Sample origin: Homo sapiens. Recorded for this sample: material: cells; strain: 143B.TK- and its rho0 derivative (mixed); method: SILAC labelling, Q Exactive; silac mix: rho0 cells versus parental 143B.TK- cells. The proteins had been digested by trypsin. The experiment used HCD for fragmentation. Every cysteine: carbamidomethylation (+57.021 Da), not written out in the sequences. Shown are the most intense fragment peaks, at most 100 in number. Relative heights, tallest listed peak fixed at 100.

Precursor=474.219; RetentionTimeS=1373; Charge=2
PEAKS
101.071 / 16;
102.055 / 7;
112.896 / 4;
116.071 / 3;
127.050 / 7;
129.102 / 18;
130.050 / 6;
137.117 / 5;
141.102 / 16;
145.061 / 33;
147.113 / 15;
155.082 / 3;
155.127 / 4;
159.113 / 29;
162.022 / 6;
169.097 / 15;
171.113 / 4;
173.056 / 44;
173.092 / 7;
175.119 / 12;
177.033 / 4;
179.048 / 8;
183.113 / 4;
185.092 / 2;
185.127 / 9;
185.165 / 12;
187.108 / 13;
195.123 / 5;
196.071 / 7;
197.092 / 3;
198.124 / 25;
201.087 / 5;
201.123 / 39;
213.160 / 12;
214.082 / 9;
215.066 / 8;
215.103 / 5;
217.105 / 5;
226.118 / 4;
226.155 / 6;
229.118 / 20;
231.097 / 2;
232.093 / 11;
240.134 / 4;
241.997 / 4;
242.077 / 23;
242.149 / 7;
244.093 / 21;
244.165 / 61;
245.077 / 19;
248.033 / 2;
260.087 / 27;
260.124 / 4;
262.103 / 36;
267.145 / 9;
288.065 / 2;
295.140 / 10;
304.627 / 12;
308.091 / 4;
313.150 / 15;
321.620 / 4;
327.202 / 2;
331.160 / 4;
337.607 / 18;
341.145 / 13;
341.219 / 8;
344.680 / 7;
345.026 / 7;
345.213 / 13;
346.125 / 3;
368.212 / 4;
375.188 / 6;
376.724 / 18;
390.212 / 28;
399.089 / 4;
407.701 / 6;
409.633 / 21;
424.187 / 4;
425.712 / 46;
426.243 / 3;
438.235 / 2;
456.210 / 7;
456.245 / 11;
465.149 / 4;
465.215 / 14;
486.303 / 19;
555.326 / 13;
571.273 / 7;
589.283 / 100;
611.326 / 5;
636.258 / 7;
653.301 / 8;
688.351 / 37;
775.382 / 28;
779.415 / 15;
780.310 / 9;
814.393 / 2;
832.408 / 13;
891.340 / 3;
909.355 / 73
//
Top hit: N(deam)GSVDETPK, 99%
Formula: C38H62N10O18
Monoisotopic mass: 946.4244 Da
Backbone bonds with an ion: 7 of 8
Ions assigned: immonium E (102.055), y1-H2O (129.102), a2 (145.061), y1 (147.113), b2 (173.056), y2-H2O (226.155), y4-NH3^2+ (229.118), a3 (232.093), b3-H2O (242.077), y2 (244.165), b3 (260.087), y3-H2O (327.202), b4-H2O (341.145), y6^2+ (344.680), y3 (345.213), int. DET (346.125), y8-H2O^2+ (407.701), y4-H2O (456.245), p-H2O^2+ (465.215), y5-H2O (571.273), y5 (589.283), y6 (688.351), y7 (775.382), y8-H2O (814.393), y8 (832.408)